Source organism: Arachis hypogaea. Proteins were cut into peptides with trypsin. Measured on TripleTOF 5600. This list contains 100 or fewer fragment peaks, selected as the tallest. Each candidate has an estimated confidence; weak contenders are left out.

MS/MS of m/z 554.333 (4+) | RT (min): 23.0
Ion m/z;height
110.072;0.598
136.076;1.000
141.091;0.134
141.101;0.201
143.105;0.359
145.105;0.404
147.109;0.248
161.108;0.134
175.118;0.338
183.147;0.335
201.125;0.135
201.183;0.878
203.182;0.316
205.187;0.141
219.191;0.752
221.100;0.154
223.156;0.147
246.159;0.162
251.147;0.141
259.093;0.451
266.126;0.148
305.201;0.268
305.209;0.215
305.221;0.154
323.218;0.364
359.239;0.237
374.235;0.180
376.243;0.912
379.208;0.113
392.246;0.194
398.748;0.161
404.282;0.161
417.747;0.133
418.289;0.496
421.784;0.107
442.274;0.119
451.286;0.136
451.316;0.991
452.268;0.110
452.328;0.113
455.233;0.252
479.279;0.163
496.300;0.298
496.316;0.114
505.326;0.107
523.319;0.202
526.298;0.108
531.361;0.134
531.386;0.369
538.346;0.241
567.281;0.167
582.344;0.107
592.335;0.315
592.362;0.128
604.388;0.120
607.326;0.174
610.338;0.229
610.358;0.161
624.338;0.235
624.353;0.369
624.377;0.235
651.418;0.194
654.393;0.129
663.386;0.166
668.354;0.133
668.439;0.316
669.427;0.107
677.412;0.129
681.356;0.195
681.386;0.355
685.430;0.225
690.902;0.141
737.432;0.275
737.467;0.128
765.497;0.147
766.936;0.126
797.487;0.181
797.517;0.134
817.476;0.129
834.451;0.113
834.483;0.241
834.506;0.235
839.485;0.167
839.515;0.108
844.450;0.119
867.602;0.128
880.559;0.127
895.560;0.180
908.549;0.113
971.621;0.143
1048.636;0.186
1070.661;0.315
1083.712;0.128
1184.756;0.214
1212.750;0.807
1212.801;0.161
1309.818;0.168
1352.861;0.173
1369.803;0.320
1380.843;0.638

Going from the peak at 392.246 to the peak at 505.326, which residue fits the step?
Gap: 113.080 | Match: leucine or isoleucine (L/I) | Residue mass: 113.084

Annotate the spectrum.
m/z 1212.750: b8
m/z 1380.843: b10
m/z 110.072: immonium H
m/z 624.353: y5
m/z 175.118: y1
m/z 496.300: y4
m/z 737.432: y6
m/z 834.483: y7
m/z 359.239: y3
m/z 305.209: cleaved tag
m/z 1184.756: a8
m/z 392.246: b1
m/z 607.326: y5-NH3
m/z 1309.818: b9
m/z 479.279: y4-NH3
m/z 246.159: y2
m/z 417.747: y7^2
m/z 817.476: y7-NH3
m/z 1083.712: b7
m/z 604.388: b3
m/z 379.208: int. IQH
m/z 505.326: b2

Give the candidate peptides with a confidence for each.
[iTRAQ8plex]-SIVLRPLEPAPIQHLAR (99%)

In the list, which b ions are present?
b1, b2, b3, b7, b8, b9 and b10.

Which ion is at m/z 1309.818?
m/z 1309.818 is identified as b9, representing the first 9 residues (SIVLRPLEP), charge 1+.